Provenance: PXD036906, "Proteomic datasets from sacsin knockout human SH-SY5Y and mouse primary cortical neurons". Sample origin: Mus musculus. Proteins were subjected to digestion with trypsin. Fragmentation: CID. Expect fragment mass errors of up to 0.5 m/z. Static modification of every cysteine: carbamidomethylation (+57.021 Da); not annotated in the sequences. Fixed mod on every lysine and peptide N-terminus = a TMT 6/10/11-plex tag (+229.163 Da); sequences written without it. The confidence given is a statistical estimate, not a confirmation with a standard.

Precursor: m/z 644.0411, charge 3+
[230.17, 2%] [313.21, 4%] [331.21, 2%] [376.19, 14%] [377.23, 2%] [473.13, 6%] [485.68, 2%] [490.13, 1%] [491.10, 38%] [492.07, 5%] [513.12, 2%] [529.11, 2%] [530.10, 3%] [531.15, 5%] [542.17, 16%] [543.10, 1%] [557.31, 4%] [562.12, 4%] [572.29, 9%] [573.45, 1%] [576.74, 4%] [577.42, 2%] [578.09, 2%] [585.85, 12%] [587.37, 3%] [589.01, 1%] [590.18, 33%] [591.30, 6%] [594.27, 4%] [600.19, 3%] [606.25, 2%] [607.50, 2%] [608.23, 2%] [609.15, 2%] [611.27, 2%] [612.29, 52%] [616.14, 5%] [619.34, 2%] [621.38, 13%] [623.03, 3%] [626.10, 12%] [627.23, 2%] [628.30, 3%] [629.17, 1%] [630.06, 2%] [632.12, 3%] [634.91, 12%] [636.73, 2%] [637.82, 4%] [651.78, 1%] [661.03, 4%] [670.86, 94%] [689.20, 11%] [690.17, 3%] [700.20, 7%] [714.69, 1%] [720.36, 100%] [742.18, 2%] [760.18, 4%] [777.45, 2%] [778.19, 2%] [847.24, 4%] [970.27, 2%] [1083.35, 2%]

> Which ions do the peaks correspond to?
376.19: y1; 377.23: y1 M+1; 473.13: y2-H2O; 491.10: y2; 492.07: y2 M+1; 542.17: b8++; 572.29: y3-H2O; 573.45: y3-H2O M+1; 576.74: b9-H2O++; 585.85: b9++ or y9-H2O++; 590.18: y3; 591.30: y3 M+1; 612.29: b10-H2O++; 621.38: b10++; 670.86: b11++; 689.20: y4; 690.17: y4 M+1; 720.36: b12++; 760.18: y5; 847.24: y6; 970.27: b7

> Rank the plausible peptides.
{"MGNPLLDISAVVDK": "99%"}